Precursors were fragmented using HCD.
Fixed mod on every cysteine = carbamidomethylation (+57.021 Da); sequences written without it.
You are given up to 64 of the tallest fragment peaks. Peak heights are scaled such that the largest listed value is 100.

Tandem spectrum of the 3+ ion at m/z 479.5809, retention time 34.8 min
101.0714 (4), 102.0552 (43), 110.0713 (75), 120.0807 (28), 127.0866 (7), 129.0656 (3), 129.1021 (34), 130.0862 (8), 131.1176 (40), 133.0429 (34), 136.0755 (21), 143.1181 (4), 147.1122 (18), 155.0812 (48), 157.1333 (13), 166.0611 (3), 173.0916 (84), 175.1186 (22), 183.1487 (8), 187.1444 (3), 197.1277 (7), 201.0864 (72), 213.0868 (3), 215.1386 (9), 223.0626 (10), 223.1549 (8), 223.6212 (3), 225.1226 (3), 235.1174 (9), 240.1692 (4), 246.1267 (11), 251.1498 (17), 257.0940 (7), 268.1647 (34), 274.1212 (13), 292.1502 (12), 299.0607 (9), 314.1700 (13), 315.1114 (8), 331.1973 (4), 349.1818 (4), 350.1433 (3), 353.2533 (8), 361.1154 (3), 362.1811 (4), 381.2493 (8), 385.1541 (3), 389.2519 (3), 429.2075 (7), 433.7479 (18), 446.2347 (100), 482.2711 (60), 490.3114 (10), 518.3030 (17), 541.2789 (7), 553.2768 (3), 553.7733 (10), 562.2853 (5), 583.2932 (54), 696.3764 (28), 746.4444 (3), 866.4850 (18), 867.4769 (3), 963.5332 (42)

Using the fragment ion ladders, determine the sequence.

Precursor record: m/z 479.5809 | charge 3+ | neutral mass 1435.721 Da.

y series, read from the C-terminus, beginning at water plus a proton (19.018):
y1 175.1186: +156.1008 = R
y3 349.1818: +174.0632 = a mass that would fit S + S
y4 446.2347: +97.0529 = P
y5 583.2932: +137.0585 = H
y6 696.3764: +113.0832 = L/I
y8 866.4850: +170.1086 = perhaps A + V, or G + L/I (order unknown)
y9 963.5332: +97.0482 = P
Taking the last y ion from MH+ leaves 473.19 = a gap of unknown composition

Start at 1.007 (a proton) and follow the b series from the N-terminus:
b2 201.0864: +200.0791 = perhaps A + E (order unknown)
b3 314.1700: +113.0836 = L/I

Joining the ladders at b 314.1700 and y 963.5332: 160.03 = C(+57.02)

That gives [200.0791 Da]LCP[170.1086 Da]LHP[174.0632 Da]R; these steps do not settle the rest. Any L could be I.

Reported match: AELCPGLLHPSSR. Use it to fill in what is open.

AE weighs 200.080, for the gap of 200.0791.
GL weighs 170.106, for the gap of 170.1086.
SS weighs 174.064, for the gap of 174.0632.
Total: 1435.724 Da calculated, 1435.721 Da from the precursor.

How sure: 0.99
Matched peaks: {"446.2347": "y4", "173.0916": "a2", "110.0713": "imm H", "201.0864": "b2", "482.2711": "y9 2+", "583.2932": "y5", "155.0812": "int(PG)", "102.0552": "imm E", "963.5332": "y9", "268.1647": "int(PGL)", "133.0429": "imm C(cam)", "696.3764": "y6", "175.1186": "y1", "433.7479": "y8 2+", "866.4850": "y8", "251.1498": "int(LH)", "274.1212": "int(LC)", "314.1700": "b3", "292.1502": "y5 2+", "246.1267": "int(LC-CO)", "553.7733": "y10-NH3 2+", "235.1174": "int(HP)", "223.1549": "int(LH-CO)", "381.2493": "int(PGLL)", "315.1114": "int(CPG)", "127.0866": "int(PG-CO)", "429.2075": "y4-NH3", "562.2853": "y10 2+", "349.1818": "y3", "553.2768": "y10-H2O 2+", "223.6212": "y4 2+"}